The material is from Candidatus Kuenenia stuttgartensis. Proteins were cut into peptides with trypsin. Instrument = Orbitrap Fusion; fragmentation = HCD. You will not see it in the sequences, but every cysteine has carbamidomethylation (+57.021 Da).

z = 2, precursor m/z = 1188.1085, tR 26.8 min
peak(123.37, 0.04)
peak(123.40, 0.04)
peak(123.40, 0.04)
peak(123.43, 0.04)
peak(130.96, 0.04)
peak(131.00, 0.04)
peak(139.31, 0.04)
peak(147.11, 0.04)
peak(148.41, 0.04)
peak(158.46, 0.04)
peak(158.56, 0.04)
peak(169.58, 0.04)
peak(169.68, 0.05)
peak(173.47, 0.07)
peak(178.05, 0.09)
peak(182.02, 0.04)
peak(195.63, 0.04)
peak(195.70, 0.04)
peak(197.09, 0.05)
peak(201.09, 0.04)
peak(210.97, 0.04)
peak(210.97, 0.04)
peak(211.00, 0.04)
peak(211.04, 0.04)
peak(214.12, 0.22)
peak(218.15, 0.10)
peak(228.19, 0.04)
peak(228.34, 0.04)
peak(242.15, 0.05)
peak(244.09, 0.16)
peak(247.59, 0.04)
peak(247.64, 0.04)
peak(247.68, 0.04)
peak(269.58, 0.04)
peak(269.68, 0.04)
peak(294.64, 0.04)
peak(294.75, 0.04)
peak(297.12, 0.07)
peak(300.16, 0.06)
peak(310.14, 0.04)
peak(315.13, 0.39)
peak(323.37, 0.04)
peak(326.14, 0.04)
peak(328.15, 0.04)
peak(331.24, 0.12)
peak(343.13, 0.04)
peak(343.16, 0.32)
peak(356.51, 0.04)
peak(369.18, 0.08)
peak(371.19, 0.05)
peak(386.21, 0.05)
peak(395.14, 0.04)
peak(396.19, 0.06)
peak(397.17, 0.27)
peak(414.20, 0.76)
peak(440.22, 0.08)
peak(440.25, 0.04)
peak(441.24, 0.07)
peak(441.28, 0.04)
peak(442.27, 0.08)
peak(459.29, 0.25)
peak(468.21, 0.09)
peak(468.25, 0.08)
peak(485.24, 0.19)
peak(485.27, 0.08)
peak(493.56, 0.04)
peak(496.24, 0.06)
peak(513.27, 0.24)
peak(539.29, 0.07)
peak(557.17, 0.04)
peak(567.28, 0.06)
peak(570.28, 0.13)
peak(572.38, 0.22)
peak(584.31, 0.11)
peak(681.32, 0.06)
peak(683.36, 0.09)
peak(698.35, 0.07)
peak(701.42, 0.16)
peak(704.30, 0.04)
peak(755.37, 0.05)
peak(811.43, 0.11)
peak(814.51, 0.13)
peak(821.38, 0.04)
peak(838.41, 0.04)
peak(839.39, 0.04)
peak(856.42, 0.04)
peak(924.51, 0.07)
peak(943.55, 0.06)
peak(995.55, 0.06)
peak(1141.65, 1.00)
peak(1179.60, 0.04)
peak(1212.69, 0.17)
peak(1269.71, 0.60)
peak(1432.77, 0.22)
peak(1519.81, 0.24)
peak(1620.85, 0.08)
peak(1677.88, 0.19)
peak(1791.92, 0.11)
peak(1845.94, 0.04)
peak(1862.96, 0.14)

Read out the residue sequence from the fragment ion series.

The precursor's neutral mass is 2374.202 Da, given m/z 1188.1085 and charge 2+.

With water plus a proton (19.018) as the starting point, the y ladder from the C-terminus reads:
y1 147.11: +128.09 = K
y2 218.15: +71.04 = A
y3 331.24: +113.09 = L/I
y4 459.29: +128.05 = Q
y5 572.38: +113.09 = L/I
y6 701.42: +129.04 = E
y7 814.51: +113.09 = L/I
y8 943.55: +129.04 = E
y10 1141.65: +198.10 = a gap that fits P + T (order open)
y11 1212.69: +71.04 = A
y12 1269.71: +57.02 = G
y13 1432.77: +163.06 = Y
y14 1519.81: +87.04 = S
y15 1620.85: +101.04 = T
y16 1677.88: +57.03 = G
y17 1791.92: +114.04 = N
y18 1862.96: +71.04 = A
What is left from the last y ion to MH+: 512.25 = residues not identified by this step

Start at 1.007 (a proton) and follow the b series from the N-terminus:
b2 214.12: +213.11 = a gap that fits G + R, or N + V (order open)
b3 343.16: +129.04 = E
b4 414.20: +71.04 = A
b5 513.27: +99.07 = V
b6 584.31: +71.04 = A
b7 698.35: +114.04 = N
b8 755.37: +57.02 = G
b9 856.42: +101.05 = T

Putting the steps together: [213.11 Da]EAVANGTSYGA[198.10 Da]ELELQLAK. This is not a full sequence. Read L as L or I.

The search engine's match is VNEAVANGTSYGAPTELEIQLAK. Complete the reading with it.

Gap 213.11 -> VN (213.111)
Gap 198.10 -> PT (198.100)
Its calculated mass is 2374.202 Da, and the precursor gives 2374.202.

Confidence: very strong
Peak annotations:
  147.11 y1
  197.09 b2-NH3
  201.09 EA internal
  214.12 b2
  218.15 y2
  242.15 IQ internal
  244.09 NE internal
  297.12 NEA-H2O internal
  300.16 EAV internal
  310.14 PTE-H2O internal
  315.13 NEA internal
  326.14 b3-NH3
  328.15 PTE internal
  331.24 y3
  343.16 b3
  371.19 EIQ internal
  386.21 a4
  396.19 b4-H2O
  397.17 b4-NH3
  414.20 b4
  441.24 PTEL internal
  441.28 y4-H2O
  442.27 y4-NH3
  459.29 y4
  485.27 a5
  496.24 b5-NH3
  513.27 b5
  567.28 b6-NH3
  570.28 PTELE internal
  572.38 y5
  584.31 b6
  681.32 b7-NH3
  683.36 PTELEI internal
  698.35 b7
  701.42 y6
  755.37 b8
  814.51 y7
  838.41 b9-H2O
  839.39 b9-NH3
  856.42 b9
  943.55 y8
  1141.65 y10
  1179.60 precursor-NH3 2+
  1212.69 y11
  1269.71 y12
  1432.77 y13
  1519.81 y14
  1620.85 y15
  1677.88 y16
  1791.92 y17
  1845.94 y18-NH3
  1862.96 y18